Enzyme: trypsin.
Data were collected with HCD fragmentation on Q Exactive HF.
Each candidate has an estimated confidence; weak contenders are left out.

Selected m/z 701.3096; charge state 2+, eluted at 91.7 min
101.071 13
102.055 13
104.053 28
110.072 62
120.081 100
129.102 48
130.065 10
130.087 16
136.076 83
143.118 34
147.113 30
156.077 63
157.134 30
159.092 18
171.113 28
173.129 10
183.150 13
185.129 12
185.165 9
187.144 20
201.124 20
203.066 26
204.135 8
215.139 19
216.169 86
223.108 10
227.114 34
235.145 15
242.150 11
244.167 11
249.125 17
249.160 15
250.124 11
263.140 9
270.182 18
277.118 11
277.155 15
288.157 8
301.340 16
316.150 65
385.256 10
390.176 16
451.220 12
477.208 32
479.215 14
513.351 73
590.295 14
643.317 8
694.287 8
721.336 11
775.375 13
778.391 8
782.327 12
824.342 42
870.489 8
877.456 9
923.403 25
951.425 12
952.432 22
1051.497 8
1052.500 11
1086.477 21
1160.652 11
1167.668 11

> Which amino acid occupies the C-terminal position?
Histidine, H.

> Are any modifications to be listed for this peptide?
No reportable modification.

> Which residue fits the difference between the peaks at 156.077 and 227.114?
The match is alanine (A): gap 71.037, residue mass 71.037.

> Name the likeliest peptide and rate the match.
* SDIYVCMISYAH 99%

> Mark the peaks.
156.077 [y1], 227.114 [y2], 390.176 [y3], 477.208 [y4], 590.295 [y5], 721.336 [y6], 824.342 [y7], 923.403 [y8], 1086.477 [y9], 203.066 [b2], 316.150 [b3], 479.215 [b4], 288.157 [a3], 451.220 [a4], 104.053 [imm(M)], 110.072 [imm(H)], 136.076 [imm(Y)]

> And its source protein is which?
Rab GDP dissociation inhibitor alpha (Gdi1, P50396), residues 330 to 341.